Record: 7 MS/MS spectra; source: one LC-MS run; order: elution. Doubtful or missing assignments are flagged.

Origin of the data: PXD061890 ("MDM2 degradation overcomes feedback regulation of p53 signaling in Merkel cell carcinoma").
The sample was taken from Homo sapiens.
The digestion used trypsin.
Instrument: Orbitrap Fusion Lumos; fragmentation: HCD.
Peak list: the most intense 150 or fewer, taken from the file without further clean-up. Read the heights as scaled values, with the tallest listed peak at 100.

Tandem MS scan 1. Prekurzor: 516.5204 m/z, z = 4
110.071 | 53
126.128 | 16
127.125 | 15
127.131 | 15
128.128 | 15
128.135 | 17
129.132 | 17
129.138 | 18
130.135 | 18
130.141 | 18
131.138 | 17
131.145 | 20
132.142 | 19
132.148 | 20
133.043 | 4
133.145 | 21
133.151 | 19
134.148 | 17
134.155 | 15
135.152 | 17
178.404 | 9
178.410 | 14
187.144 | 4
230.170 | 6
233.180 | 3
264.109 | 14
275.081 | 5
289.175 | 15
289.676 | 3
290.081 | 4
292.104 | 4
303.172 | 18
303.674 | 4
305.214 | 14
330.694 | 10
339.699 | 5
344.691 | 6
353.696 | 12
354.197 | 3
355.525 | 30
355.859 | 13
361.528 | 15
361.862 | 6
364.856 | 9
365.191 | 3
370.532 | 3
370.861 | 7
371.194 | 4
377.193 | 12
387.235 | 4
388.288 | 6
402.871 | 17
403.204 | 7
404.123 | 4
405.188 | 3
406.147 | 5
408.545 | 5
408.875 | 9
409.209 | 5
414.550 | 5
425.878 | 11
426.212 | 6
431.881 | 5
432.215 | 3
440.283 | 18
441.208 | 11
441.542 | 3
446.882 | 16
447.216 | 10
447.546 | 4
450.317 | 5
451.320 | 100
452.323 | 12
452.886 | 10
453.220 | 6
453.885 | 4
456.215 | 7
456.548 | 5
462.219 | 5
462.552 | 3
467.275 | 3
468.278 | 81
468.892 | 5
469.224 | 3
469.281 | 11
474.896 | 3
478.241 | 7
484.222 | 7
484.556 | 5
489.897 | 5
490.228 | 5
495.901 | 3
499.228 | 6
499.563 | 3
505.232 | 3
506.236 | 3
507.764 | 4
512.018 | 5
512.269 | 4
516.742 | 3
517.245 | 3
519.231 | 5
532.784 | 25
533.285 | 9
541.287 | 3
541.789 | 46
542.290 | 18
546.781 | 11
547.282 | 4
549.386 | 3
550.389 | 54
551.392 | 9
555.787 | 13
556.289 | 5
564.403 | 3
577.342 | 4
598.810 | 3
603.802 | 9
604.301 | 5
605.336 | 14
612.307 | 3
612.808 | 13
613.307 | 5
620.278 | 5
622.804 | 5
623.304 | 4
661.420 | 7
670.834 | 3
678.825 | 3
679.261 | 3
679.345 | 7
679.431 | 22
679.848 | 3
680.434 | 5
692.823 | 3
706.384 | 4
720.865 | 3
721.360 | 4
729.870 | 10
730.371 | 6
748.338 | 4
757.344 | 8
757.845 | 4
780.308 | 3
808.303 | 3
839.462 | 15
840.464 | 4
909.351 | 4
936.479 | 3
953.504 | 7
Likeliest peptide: unassigned
Neutral mass: 2062.052 Da

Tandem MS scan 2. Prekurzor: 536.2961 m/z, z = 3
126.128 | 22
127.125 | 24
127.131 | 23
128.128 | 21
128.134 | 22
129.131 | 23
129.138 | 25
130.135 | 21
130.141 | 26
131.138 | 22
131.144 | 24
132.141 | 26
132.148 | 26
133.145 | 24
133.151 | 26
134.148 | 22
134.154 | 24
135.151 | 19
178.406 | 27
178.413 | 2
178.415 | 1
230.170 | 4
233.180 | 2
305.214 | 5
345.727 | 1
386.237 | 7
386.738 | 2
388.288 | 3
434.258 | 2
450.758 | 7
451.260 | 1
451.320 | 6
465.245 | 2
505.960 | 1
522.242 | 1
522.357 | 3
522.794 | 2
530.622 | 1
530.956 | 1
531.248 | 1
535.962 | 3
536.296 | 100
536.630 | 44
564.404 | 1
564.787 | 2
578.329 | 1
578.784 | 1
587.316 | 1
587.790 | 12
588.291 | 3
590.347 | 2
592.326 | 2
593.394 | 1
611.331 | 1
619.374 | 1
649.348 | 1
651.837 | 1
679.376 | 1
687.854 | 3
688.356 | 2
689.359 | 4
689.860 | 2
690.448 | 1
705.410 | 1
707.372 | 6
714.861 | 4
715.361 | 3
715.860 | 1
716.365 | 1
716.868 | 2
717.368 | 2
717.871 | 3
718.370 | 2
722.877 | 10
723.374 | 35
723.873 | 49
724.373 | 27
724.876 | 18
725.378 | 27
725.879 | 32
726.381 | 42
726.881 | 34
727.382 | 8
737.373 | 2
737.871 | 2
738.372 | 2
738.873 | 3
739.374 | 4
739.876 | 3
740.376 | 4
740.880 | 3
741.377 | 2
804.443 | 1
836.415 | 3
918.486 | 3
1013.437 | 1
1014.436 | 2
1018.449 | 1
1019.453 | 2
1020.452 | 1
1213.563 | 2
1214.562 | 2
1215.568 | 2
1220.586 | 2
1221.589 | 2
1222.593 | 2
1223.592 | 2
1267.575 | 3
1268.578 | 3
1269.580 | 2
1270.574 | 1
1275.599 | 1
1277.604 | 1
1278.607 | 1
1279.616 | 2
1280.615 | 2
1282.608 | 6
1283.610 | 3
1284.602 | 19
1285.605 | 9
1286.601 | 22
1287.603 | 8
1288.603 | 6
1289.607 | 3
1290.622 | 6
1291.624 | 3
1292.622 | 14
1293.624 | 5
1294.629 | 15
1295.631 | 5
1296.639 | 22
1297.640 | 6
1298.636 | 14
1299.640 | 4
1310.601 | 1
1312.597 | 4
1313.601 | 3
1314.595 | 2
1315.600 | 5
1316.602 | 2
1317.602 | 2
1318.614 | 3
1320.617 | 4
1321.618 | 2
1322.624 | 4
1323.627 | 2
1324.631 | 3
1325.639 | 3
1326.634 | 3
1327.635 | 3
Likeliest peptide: [TMTpro]-C[Carbamidomethyl]LEEQGLK[TMTpro] plus a sodium ion in place of a proton (+21.982 Da), site not determined, probability 40%
Neutral mass: 1605.866 Da
Peak annotations: 126.128 -> tag reporter, 127.125 -> tag reporter, 127.131 -> tag reporter, 128.128 -> tag reporter, 128.134 -> tag reporter, 129.131 -> tag reporter, 129.138 -> tag reporter, 130.135 -> tag reporter, 130.141 -> tag reporter, 131.138 -> tag reporter, 131.144 -> tag reporter, 132.141 -> tag reporter, 132.148 -> tag reporter, 133.145 -> tag reporter, 133.151 -> tag reporter, 134.148 -> tag reporter, 134.154 -> tag reporter, 135.151 -> tag reporter, 305.214 -> intact tag, 450.758 -> y5²⁺, 451.260 -> y5²⁺ isotope, 451.320 -> y1, 465.245 -> b1, 530.622 -> p-NH3³⁺, 530.956 -> p-NH3³⁺ isotope, 536.296 -> p³⁺, 536.630 -> p³⁺ isotope, 564.404 -> y2, 578.329 -> b2, 679.376 -> a3, 689.359 -> b3-H2O, 707.372 -> b3

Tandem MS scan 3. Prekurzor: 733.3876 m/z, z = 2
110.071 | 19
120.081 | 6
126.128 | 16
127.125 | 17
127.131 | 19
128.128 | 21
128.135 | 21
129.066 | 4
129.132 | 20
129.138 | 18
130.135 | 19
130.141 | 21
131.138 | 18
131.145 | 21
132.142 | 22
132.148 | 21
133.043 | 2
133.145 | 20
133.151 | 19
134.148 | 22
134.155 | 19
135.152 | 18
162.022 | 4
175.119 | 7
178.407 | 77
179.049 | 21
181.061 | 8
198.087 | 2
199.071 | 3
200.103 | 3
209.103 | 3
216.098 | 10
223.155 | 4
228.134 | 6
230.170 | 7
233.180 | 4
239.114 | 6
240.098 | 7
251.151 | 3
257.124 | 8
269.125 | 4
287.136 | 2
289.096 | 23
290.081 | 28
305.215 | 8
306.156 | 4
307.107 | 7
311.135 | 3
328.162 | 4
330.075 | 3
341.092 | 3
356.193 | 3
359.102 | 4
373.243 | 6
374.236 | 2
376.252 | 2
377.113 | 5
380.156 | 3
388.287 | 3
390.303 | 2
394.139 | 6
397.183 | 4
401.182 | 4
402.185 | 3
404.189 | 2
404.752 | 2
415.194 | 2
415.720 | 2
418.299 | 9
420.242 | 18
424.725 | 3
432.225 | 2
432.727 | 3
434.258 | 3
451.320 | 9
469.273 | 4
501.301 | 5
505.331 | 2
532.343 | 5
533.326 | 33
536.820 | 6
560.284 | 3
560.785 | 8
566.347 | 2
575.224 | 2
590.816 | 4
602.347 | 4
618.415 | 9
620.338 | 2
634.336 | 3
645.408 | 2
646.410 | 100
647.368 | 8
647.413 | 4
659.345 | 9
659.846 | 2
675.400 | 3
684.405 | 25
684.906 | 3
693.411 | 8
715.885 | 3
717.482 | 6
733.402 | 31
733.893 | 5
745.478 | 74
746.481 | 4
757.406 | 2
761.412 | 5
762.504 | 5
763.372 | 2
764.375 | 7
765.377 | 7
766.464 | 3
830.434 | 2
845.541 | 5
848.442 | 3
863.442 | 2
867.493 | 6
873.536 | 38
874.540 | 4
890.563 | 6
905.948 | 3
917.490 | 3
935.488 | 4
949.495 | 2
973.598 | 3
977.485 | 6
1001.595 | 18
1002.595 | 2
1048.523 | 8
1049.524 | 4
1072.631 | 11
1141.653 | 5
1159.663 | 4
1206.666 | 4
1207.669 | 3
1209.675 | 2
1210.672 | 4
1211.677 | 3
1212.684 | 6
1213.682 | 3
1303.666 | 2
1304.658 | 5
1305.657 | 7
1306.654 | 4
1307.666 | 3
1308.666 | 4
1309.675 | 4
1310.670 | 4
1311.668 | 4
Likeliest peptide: [TMTpro]-DLLVQQASQC[Carbamidomethyl], probability 99%
Neutral mass: 1464.761 Da
Peak annotations: 126.128 -> tag reporter, 127.125 -> tag reporter, 127.131 -> tag reporter, 128.128 -> tag reporter, 128.135 -> tag reporter, 129.132 -> tag reporter, 129.138 -> tag reporter, 130.135 -> tag reporter, 130.141 -> tag reporter, 131.138 -> tag reporter, 131.145 -> tag reporter, 132.142 -> tag reporter, 132.148 -> tag reporter, 133.043 -> imm. C(cam), 133.145 -> tag reporter, 133.151 -> tag reporter, 134.148 -> tag reporter, 134.155 -> tag reporter, 135.152 -> tag reporter, 179.049 -> y1, 198.087 -> SQ-H2O internal, 200.103 -> QA internal, 216.098 -> SQ internal, 228.134 -> VQ internal, 257.124 -> QQ internal, 269.125 -> QAS-H2O internal, 287.136 -> QAS internal, 289.096 -> y2-H2O, 290.081 -> y2-NH3, 305.215 -> intact tag, 307.107 -> y2, 328.162 -> QQA internal, 356.193 -> VQQ internal, 377.113 -> y3-NH3, 394.139 -> y3, 415.194 -> QQAS internal, 420.242 -> b1, 469.273 -> LVQQ internal, 505.331 -> a2, 533.326 -> b2, 575.224 -> y5-H2O, 618.415 -> a3, 646.410 -> b3, 647.413 -> b3 isotope, 717.482 -> a4, 745.478 -> b4, 746.481 -> b4 isotope, 845.541 -> a5, 873.536 -> b5, 874.540 -> b5 isotope, 973.598 -> a6, 1001.595 -> b6, 1002.595 -> b6 isotope, 1072.631 -> b7, 1141.653 -> b8-H2O, 1159.663 -> b8

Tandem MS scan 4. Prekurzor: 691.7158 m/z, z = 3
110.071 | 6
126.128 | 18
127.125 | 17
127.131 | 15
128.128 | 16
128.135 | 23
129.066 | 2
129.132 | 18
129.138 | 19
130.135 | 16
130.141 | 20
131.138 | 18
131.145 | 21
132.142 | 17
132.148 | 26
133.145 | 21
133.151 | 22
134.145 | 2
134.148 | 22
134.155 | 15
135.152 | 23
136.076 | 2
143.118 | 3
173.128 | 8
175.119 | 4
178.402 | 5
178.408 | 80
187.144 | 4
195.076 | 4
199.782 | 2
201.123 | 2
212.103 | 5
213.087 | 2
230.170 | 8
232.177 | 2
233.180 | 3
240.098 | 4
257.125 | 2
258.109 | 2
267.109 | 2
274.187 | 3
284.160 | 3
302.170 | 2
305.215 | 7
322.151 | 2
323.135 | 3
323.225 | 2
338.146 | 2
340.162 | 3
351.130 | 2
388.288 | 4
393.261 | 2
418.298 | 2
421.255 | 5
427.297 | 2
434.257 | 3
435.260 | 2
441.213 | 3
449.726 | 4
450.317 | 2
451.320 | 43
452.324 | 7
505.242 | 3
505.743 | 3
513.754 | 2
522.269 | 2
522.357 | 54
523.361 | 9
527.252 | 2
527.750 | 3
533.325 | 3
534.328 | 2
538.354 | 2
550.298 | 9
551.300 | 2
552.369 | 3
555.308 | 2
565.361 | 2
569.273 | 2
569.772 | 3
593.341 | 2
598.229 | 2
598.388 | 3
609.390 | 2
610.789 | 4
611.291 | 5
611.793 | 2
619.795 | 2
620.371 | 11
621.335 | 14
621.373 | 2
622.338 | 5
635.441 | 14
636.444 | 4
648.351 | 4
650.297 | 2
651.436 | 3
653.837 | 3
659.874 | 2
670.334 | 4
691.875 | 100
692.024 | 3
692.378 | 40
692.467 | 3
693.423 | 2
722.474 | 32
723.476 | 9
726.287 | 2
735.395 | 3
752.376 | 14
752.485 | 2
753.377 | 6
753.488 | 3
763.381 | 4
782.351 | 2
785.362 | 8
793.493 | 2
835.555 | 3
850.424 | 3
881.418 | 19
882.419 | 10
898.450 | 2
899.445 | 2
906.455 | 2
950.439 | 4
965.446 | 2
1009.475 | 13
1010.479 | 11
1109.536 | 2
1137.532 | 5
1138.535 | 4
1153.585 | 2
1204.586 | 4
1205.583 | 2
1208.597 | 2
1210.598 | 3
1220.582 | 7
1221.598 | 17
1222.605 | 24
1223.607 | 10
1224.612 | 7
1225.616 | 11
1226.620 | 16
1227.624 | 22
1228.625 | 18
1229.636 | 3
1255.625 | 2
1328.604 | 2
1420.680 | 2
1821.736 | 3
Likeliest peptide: VAIHEAMEQQTISIAK[TMTpro], probability 99%
Neutral mass: 2072.126 Da
Peak annotations: 110.071 -> imm. H, 126.128 -> tag reporter, 127.125 -> tag reporter, 127.131 -> tag reporter, 128.128 -> tag reporter, 128.135 -> tag reporter, 129.132 -> tag reporter, 129.138 -> tag reporter, 130.135 -> tag reporter, 130.141 -> tag reporter, 131.138 -> tag reporter, 131.145 -> tag reporter, 132.142 -> tag reporter, 132.148 -> tag reporter, 133.145 -> tag reporter, 133.151 -> tag reporter, 134.145 -> tag reporter, 134.148 -> tag reporter, 134.155 -> tag reporter, 135.152 -> tag reporter, 143.118 -> a2, 173.128 -> IS-CO internal, 201.123 -> IS internal, 240.098 -> EQ-H2O internal, 257.125 -> QQ internal, 258.109 -> EQ internal, 267.109 -> HE internal, 284.160 -> TIS-H2O internal, 302.170 -> TIS internal, 305.215 -> intact tag, 338.146 -> HEA internal, 393.261 -> a4, 421.255 -> b4, 441.213 -> b8²⁺, 451.320 -> y1, 452.324 -> y1 isotope, 505.242 -> b9²⁺, 505.743 -> b9²⁺ isotope, 522.357 -> y2, 523.361 -> y2 isotope, 550.298 -> b5, 551.300 -> b5 isotope, 569.273 -> b10²⁺, 593.341 -> a6, 610.789 -> b11-H2O²⁺, 611.291 -> b11-H2O²⁺ isotope, 611.793 -> b11-H2O²⁺ 2nd isotope, 619.795 -> b11²⁺, 621.335 -> b6, 622.338 -> b6 isotope, 635.441 -> y3, 636.444 -> y3 isotope, 722.474 -> y4, 723.476 -> y4 isotope, 752.376 -> b7, 753.377 -> b7 isotope, 835.555 -> y5, 881.418 -> b8, 882.419 -> b8 isotope, 1009.475 -> b9, 1010.479 -> b9 isotope, 1109.536 -> a10, 1137.532 -> b10, 1138.535 -> b10 isotope, 1220.582 -> b11-H2O, 1420.680 -> b13-H2O

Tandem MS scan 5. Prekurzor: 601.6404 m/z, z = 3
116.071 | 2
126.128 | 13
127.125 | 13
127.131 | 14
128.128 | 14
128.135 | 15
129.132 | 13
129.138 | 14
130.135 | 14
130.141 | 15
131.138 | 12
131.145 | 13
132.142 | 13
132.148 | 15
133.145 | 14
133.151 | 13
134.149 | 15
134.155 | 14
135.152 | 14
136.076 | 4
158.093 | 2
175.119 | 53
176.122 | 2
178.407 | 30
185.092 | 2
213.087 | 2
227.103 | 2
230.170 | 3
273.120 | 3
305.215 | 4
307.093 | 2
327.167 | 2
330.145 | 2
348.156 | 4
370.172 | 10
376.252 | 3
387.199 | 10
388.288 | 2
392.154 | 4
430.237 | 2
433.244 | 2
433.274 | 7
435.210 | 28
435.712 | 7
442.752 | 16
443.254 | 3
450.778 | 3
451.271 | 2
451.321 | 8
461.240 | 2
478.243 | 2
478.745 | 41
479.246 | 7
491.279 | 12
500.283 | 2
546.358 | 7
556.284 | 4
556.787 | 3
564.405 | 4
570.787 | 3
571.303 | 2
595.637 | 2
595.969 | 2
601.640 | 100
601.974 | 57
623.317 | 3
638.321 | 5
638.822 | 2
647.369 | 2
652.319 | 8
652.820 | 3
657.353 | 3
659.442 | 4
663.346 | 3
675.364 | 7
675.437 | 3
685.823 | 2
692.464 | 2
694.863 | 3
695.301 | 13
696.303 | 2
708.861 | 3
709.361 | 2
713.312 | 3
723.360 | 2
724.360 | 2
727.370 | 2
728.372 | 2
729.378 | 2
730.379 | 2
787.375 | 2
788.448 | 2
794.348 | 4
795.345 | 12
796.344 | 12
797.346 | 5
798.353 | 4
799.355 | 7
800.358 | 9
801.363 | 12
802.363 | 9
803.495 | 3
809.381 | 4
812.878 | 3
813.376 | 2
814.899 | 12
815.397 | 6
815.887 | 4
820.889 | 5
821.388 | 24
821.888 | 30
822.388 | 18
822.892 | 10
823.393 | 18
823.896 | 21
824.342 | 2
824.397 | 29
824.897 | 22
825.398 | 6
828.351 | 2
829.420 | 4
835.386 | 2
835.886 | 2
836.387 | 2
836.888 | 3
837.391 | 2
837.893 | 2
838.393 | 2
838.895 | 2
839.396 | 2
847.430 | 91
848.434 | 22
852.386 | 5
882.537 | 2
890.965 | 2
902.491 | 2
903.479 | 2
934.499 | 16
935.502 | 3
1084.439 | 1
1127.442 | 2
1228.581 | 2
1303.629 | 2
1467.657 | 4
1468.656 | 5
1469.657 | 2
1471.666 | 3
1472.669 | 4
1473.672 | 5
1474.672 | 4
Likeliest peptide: [TMTpro]-QLIC[Carbamidomethyl]DPSYIPDR + a sodium ion in place of a proton (+21.982 Da) (site open), probability 90%
Neutral mass: 1801.899 Da
Peak annotations: 126.128 -> tag reporter, 127.125 -> tag reporter, 127.131 -> tag reporter, 128.128 -> tag reporter, 128.135 -> tag reporter, 129.132 -> tag reporter, 129.138 -> tag reporter, 130.135 -> tag reporter, 130.141 -> tag reporter, 131.138 -> tag reporter, 131.145 -> tag reporter, 132.142 -> tag reporter, 132.148 -> tag reporter, 133.145 -> tag reporter, 133.151 -> tag reporter, 134.149 -> tag reporter, 134.155 -> tag reporter, 135.152 -> tag reporter, 136.076 -> imm. Y, 158.093 -> y1-NH3, 175.119 -> y1, 176.122 -> y1 isotope, 273.120 -> y2-NH3, 305.215 -> intact tag, 330.145 -> PSY-H2O internal, 348.156 -> PSY internal, 370.172 -> y3-NH3, 387.199 -> y3, 433.274 -> b1, 461.240 -> PSYI internal, 500.283 -> y4, 546.358 -> b2, 595.637 -> p-H2O³⁺, 595.969 -> p-H2O³⁺ isotope, 601.640 -> p³⁺, 601.974 -> p³⁺ isotope, 659.442 -> b3, 663.346 -> y5, 685.823 -> y11²⁺, 829.420 -> y7-H2O, 847.430 -> y7, 848.434 -> y7 isotope, 1127.442 -> y9-NH3, 1303.629 -> b8

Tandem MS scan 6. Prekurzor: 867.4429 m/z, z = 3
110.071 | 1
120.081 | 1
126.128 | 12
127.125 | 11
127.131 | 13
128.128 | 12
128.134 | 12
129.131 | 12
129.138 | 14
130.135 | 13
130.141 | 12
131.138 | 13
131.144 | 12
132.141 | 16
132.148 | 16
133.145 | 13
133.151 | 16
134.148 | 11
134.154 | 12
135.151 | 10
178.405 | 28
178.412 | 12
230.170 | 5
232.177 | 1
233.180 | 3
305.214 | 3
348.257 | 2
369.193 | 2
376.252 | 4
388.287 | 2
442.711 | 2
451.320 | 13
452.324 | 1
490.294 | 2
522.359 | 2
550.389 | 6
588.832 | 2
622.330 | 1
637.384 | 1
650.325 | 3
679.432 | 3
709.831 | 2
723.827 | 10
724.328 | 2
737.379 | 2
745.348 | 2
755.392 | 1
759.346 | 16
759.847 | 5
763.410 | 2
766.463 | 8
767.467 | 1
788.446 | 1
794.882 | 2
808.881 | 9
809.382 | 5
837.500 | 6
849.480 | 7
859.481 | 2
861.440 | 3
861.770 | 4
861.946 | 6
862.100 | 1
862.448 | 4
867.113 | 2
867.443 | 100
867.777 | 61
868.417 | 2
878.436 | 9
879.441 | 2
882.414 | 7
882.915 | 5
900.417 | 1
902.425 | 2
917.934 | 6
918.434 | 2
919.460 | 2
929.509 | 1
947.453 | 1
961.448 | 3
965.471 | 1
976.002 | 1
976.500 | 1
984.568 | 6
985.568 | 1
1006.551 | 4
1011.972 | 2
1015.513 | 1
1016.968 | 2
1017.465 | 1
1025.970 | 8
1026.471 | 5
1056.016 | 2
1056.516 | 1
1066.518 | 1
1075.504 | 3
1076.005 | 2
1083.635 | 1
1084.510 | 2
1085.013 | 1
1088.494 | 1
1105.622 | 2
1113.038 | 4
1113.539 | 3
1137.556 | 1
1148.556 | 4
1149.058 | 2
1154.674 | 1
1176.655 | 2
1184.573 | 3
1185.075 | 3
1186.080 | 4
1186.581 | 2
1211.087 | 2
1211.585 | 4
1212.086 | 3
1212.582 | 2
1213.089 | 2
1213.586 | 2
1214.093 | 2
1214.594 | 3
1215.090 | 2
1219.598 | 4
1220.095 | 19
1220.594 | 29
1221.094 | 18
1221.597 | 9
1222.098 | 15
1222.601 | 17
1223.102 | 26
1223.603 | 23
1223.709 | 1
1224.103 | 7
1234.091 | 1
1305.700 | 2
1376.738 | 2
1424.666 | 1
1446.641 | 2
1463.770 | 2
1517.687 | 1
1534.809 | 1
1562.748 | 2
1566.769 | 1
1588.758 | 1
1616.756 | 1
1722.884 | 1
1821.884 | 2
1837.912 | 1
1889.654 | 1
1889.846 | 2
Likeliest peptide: [TMTpro]-ANC[Carbamidomethyl]IDSTASAEAVFASEVK[TMTpro] + a sodium ion in place of a proton (+21.982 Da) (site open), probability 90%
Neutral mass: 2599.307 Da
Peak annotations: 120.081 -> imm. F, 126.128 -> tag reporter, 127.125 -> tag reporter, 127.131 -> tag reporter, 128.128 -> tag reporter, 128.134 -> tag reporter, 129.131 -> tag reporter, 129.138 -> tag reporter, 130.135 -> tag reporter, 130.141 -> tag reporter, 131.138 -> tag reporter, 131.144 -> tag reporter, 132.141 -> tag reporter, 132.148 -> tag reporter, 133.145 -> tag reporter, 133.151 -> tag reporter, 134.148 -> tag reporter, 134.154 -> tag reporter, 135.151 -> tag reporter, 305.214 -> intact tag, 348.257 -> a1, 376.252 -> b1, 451.320 -> y1, 452.324 -> y1 isotope, 490.294 -> b2, 550.389 -> y2, 622.330 -> a3, 650.325 -> b3, 679.432 -> y3, 763.410 -> b4, 766.463 -> y4, 767.467 -> y4 isotope, 837.500 -> y5, 861.440 -> p-H2O³⁺, 861.770 -> p-H2O³⁺ isotope, 861.946 -> y14²⁺, 862.100 -> p-H2O³⁺ 2nd isotope, 862.448 -> y14²⁺ isotope, 867.443 -> p³⁺, 867.777 -> p³⁺ isotope, 878.436 -> b5, 879.441 -> b5 isotope, 919.460 -> y15²⁺, 947.453 -> b6-H2O, 965.471 -> b6, 976.002 -> y16²⁺, 976.500 -> y16²⁺ isotope, 984.568 -> y6, 985.568 -> y6 isotope, 1056.016 -> y17²⁺, 1056.516 -> y17²⁺ isotope, 1066.518 -> b7, 1083.635 -> y7, 1113.038 -> y18²⁺, 1113.539 -> y18²⁺ isotope, 1137.556 -> b8, 1154.674 -> y8, 1305.700 -> y9, 1376.738 -> y10, 1446.641 -> b11, 1463.770 -> y11, 1517.687 -> b12, 1534.809 -> y12, 1588.758 -> a13, 1616.756 -> b13, 1722.884 -> y14, 1837.912 -> y15

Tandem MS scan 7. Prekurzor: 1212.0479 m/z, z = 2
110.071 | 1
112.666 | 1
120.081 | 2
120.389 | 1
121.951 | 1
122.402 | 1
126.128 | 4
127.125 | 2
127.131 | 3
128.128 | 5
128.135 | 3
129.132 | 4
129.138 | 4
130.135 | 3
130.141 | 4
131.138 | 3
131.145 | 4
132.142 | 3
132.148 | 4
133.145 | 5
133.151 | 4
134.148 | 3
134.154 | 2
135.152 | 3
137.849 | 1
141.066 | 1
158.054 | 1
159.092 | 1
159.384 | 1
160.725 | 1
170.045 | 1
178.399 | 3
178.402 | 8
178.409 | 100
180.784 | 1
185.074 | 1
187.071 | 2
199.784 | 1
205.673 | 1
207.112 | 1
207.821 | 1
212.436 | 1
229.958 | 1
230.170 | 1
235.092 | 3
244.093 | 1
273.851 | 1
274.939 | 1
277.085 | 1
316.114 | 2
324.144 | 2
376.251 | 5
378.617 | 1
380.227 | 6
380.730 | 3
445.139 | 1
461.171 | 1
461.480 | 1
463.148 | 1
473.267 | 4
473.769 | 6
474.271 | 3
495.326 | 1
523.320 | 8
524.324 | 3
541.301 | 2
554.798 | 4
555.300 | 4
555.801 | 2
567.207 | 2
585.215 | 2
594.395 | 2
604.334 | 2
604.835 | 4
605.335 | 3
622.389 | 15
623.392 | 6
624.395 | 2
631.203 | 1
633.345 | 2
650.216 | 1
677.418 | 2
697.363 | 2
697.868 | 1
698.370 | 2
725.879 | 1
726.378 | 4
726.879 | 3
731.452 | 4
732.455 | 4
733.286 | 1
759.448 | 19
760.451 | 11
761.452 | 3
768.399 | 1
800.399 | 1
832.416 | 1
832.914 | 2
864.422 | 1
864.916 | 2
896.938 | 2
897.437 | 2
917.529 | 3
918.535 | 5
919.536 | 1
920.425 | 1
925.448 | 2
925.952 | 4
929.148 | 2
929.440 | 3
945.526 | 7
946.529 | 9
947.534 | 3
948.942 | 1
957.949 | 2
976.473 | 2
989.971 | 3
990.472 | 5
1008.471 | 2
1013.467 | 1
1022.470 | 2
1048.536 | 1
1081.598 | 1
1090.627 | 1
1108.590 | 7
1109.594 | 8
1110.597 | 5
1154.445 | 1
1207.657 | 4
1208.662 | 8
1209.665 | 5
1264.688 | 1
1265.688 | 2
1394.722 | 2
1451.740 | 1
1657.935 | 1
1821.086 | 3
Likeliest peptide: [TMTpro]-AFVHWYVGEGM[Oxidation]EEGEFSE, probability 99%
Neutral mass: 2422.081 Da
Peak annotations: 110.071 -> imm. H, 120.081 -> imm. F, 126.128 -> tag reporter, 127.125 -> tag reporter, 127.131 -> tag reporter, 128.128 -> tag reporter, 128.135 -> tag reporter, 129.132 -> tag reporter, 129.138 -> tag reporter, 130.135 -> tag reporter, 130.141 -> tag reporter, 131.138 -> tag reporter, 131.145 -> tag reporter, 132.142 -> tag reporter, 132.148 -> tag reporter, 133.145 -> tag reporter, 133.151 -> tag reporter, 134.148 -> tag reporter, 134.154 -> tag reporter, 135.152 -> tag reporter, 159.092 -> imm. W, 235.092 -> y2, 244.093 -> GEG internal, 316.114 -> EEG internal, 376.251 -> b1, 463.148 -> EGM[Oxidation]E internal, 495.326 -> a2, 523.320 -> b2, 524.324 -> b2 isotope, 594.395 -> a3, 622.389 -> b3, 623.392 -> b3 isotope, 624.395 -> b3 2nd isotope, 697.363 -> b9²⁺, 697.868 -> b9²⁺ isotope, 698.370 -> b9²⁺ 2nd isotope, 725.879 -> b10²⁺, 731.452 -> a4, 759.448 -> b4, 760.451 -> b4 isotope, 761.452 -> b4 2nd isotope, 917.529 -> a5, 945.526 -> b5, 946.529 -> b5 isotope, 947.534 -> b5 2nd isotope, 1108.590 -> b6, 1109.594 -> b6 isotope, 1110.597 -> b6 2nd isotope, 1207.657 -> b7, 1264.688 -> b8, 1265.688 -> b8 isotope